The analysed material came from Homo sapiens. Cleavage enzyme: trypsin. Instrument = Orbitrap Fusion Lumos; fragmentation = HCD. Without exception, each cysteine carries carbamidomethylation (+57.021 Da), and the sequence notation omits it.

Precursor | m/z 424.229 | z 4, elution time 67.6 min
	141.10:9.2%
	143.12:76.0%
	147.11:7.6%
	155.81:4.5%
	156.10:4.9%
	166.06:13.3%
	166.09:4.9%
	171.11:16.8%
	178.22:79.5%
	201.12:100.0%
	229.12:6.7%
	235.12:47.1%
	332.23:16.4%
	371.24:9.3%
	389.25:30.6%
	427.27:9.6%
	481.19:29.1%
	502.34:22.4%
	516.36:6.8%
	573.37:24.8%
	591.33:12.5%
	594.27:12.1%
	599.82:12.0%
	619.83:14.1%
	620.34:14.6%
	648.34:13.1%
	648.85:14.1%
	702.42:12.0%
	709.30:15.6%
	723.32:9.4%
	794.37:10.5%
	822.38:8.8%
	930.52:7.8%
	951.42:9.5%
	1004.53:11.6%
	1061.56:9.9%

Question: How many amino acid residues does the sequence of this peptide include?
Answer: Residue count: 14.

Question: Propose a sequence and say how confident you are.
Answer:
#1 AVDIPHMDIEALK(gg)K	very strong, 99%

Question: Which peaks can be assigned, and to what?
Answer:
143.12	a2
147.11	y1
171.11	b2
371.24	y2-H2O
389.25	y2
427.27	ALK(gg) internal
481.19	PHMD internal
502.34	y3
573.37	y4
594.27	PHMDI internal
599.82	y9(2+)
648.34	y10(2+)
648.85	y10(2+) 13C
702.42	y5
723.32	PHMDIE internal
930.52	y7
1061.56	y8

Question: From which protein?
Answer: Large ribosomal subunit protein uL1 (RPL10A, P62906), residues 79 to 92.

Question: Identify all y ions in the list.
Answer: y1, y2, y3, y4, y5, y7, y8, y9 and y10.

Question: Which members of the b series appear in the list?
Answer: b2.